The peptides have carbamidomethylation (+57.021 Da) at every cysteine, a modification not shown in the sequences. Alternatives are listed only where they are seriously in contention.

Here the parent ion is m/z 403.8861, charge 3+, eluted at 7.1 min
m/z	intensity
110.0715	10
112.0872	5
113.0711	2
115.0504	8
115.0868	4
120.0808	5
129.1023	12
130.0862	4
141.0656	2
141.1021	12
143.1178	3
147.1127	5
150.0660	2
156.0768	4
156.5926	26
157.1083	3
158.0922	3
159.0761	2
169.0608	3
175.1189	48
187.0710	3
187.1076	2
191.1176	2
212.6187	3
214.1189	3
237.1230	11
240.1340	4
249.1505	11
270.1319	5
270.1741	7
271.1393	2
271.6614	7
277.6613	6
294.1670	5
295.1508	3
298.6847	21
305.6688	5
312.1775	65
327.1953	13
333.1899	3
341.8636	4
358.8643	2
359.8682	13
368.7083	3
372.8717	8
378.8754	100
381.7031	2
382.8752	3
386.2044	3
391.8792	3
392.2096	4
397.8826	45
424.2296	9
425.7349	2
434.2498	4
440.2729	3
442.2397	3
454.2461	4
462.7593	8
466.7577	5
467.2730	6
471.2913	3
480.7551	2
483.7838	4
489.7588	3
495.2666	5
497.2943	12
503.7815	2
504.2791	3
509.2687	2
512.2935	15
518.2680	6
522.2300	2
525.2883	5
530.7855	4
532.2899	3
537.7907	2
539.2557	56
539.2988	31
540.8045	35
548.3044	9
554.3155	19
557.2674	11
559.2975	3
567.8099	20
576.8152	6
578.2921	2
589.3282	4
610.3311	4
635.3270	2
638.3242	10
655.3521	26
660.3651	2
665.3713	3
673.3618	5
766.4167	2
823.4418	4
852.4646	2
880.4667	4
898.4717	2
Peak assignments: 175.12 is y1 +R, 312.18 is y2 +H, 156.59 is y2++, 554.32 is y3 +K(gg), 277.66 is y3++, 327.20 is y4++ +V, 462.76 is y6++ +RD, 512.29 is y7++ +V, 341.86 is y7+++, 540.80 is y8++ +G, 187.07 is b2 +EG, 442.24 is b4 +VR, 557.27 is b5 +D, 898.47 is b7 +VK(gg), 518.27 is b8++ +H, 157.11 is y1-H2O, 158.09 is y1-NH3, 294.17 is y2-H2O, 295.15 is y2-NH3, 454.25 is y6-NH3++, 503.78 is y7-NH3++, 532.29 is y8-NH3++, 169.06 is b2-H2O, 424.23 is b4-H2O, 212.62 is b4-H2O++, 539.26 is b5-H2O, 270.13 is b5-H2O++, 638.32 is b6-H2O, 880.47 is b7-H2O, 509.27 is b8-H2O++, 159.08 is a2, 397.88 is prec-H2O+++, 110.07 is Imm-H, 112.09 is Imm-R-NH3
Likeliest peptide: EGVRDVK(gg)HR
Posterior probability: 0.99
Molecular formula: C49H84N20O16
Matched intensity: 48%
Organism: Phaffia rhodozyma
Residues the ladder does not order: none

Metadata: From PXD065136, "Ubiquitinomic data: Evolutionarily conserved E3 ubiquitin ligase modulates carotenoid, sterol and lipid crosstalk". Sample: Phaffia rhodozyma. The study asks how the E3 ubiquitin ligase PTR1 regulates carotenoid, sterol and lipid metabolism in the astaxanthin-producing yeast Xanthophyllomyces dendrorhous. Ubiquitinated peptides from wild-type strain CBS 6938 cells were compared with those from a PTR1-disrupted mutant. Sample conditions: strain: CBS 6938; genotype: wild type; material: cells; time: 12 h culture; extract: K-ε-GG ubiquitin remnant peptide enrichment. Digestion was done with trypsin. Mass spectrometer: Q Exactive HF-X. Fragmentation method: HCD.